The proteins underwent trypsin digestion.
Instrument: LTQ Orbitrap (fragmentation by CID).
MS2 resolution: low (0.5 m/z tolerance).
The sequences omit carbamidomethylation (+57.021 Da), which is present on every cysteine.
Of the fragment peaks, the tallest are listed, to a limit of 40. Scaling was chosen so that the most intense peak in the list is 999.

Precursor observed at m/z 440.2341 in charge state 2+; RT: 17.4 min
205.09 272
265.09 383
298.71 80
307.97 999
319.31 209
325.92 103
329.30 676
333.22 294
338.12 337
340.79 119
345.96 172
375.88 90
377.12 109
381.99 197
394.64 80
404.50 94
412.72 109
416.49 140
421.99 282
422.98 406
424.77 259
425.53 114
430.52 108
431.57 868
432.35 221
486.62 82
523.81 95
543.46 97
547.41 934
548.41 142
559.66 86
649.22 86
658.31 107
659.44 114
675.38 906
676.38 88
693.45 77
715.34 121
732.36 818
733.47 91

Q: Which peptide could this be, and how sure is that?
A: FGQVETAK 99%

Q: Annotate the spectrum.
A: 547.41 is y5+, 675.38 is y6+, 431.57 is prec-H2O++, 732.36 is y7+, 338.12 is y6++, 333.22 is b3+, 205.09 is b2+, 319.31 is y3+, 548.41 is y5+ isotope, 715.34 is b7-H2O+ or y7-NH3+, 543.46 is b5-H2O+, 676.38 is y6+ isotope

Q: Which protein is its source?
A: Uncharacterized protein (Tb03.48K5.840, Q582N1), residues 59 to 66.

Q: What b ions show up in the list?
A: b2 and b3.